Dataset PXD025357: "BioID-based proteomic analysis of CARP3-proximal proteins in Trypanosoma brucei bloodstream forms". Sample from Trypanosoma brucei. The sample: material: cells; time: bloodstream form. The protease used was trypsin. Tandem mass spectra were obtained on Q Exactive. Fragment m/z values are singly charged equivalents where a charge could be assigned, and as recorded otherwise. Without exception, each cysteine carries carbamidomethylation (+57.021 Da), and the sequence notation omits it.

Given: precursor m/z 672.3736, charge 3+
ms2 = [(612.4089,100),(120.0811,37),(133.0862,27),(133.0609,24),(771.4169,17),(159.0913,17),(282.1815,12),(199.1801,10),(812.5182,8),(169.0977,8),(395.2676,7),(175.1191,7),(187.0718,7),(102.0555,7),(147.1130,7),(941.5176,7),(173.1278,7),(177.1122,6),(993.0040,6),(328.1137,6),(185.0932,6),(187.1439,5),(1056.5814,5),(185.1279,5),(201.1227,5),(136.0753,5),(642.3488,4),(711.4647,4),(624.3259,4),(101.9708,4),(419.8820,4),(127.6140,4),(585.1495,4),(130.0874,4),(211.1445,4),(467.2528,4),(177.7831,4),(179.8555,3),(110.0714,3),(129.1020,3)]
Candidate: TPLTGATFVADETVPALLAK (high, 90%)
Chemical formula: C92H151N21O29; Intensity explained: 61%; Backbone bonds with an ion: 6 of 19; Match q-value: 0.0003; Source protein: Pre-mRNA-processing factor 19 (30J2.70, Q585U7); Residues: 56-75; Taxon: Trypanosoma brucei; Precursor neutral mass: 2014.099 Da
Fragment assignments: y6 (612.4089); Imm-F (120.0811); b8-H2O (771.4169); int(PAL) (282.1815); y8 (812.5182); int(PA) (169.0977); int(AD) (187.0718); Imm-E (102.0555); y1 (147.1130); b10-H2O (941.5176); y10 (1056.5814); int(AL) (185.1279); y2-NH3 (201.1227); b7 (642.3488); y7 (711.4647); b7-H2O (624.3259); y1-NH3 (130.0874); int(PL) (211.1445); y1-H2O (129.1020)